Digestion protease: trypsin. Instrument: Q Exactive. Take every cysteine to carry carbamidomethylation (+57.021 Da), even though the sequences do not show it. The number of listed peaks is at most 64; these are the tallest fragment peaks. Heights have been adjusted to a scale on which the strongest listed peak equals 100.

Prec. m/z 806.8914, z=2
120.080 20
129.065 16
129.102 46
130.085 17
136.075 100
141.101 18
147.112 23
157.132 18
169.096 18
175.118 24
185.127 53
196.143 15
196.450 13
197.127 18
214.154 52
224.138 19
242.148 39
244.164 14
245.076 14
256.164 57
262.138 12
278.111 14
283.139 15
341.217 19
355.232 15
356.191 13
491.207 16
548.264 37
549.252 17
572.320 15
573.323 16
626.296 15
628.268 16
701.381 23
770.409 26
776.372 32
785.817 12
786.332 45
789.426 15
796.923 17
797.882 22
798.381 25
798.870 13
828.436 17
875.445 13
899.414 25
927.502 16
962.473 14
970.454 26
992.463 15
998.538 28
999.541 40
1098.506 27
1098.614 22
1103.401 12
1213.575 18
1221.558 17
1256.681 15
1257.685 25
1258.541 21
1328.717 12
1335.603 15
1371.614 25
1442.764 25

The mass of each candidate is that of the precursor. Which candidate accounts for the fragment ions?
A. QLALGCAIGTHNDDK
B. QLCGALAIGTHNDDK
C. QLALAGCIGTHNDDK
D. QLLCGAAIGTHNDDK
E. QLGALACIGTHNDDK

The answer is QLLCGAAIGTHNDDK, option D.

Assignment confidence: 0.99
Fragment ions:
  147.112 y1
  262.138 y2
  491.207 y4
  628.268 y5
  786.332 y7
  899.414 y8
  970.454 y9
  1098.506 y11
  1258.541 y12
  1371.614 y13
  242.148 b2
  355.232 b3
  129.102 y1-H2O
  130.085 y1-NH3
  224.138 b2-H2O
  626.296 b6-NH3
  214.154 a2
  797.882 precursor-H2O^2+
  256.164 internal-AAI
  798.381 precursor-H2O^2+ isotope